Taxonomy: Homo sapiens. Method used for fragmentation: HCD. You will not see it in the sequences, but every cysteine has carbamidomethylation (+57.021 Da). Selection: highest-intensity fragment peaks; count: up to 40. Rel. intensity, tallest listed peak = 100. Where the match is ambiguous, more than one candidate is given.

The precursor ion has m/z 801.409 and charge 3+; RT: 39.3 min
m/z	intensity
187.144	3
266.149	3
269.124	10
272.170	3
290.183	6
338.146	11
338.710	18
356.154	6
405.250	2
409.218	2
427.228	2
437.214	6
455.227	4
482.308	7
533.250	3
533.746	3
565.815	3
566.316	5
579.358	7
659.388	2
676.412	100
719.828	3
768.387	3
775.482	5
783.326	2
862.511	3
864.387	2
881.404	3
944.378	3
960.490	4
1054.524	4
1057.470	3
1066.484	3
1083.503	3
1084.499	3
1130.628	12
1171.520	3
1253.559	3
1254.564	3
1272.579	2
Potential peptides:
#1 TSPPAGSNGNSVTTPGNSVPPPLPR with an M+1 precursor (prob. 0.65)
#2 TSPPAGSN[+0.9840]GNSVTTPGNSVPPPLPR (prob. 0.20)
Protein's organism: Homo sapiens; Measured neutral mass: 2401.205 Da (M+1 peak)
Fragment ions, assuming the first: 272.170 y2, 482.308 y4, 579.358 y5, 290.183 y5++, 676.412 y6, 338.710 y6++, 775.482 y7, 862.511 y8, 1130.628 y11, 565.815 y11++, 659.388 y6-NH3, 1254.564 b14-NH3, 266.149 PPA internal, 269.124 PGN internal, 356.154 PGNS internal, 405.250 PPPL internal, 566.316 y11++ M+1